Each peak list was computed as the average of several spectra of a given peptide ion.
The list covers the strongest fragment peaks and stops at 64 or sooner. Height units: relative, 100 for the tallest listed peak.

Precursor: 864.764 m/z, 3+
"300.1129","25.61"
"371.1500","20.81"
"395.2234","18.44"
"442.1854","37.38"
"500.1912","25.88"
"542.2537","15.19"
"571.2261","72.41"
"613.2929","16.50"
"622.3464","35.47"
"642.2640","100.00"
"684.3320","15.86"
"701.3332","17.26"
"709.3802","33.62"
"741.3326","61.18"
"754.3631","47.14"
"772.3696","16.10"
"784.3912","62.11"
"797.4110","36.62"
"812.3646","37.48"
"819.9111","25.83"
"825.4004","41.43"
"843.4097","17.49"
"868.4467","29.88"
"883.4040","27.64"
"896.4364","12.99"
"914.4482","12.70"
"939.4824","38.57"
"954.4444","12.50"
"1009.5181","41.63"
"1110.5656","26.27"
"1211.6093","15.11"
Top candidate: (+42.01)-SAPSDAAVAAAAPASTTTAAASSGGLTFK (99%)
Mods: acetylation on the N-terminus; Calculated monoisotopic mass: 2591.2715 Da; Order taken from the database: S1-D5, P13-T16, A19-S22, G24-L26, T27-K29
Peak labels: 642.2640 is b7; 571.2261 is b6; 784.3912 is y17++; 741.3326 is b8; 1009.5181 is y11; 812.3646 is b9; 442.1854 is internal PSDAA; 622.3464 is y6; 709.3802 is y7; 883.4040 is b10; 1110.5656 is y12; 500.1912 is b5; 819.9111 is y18++; 300.1129 is internal PSD; 371.1500 is internal APSD; 395.2234 is y3; 1211.6093 is y13; 954.4444 is b11

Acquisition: Organism of origin: Zea mays. For these spectra the fragmentation method was CID.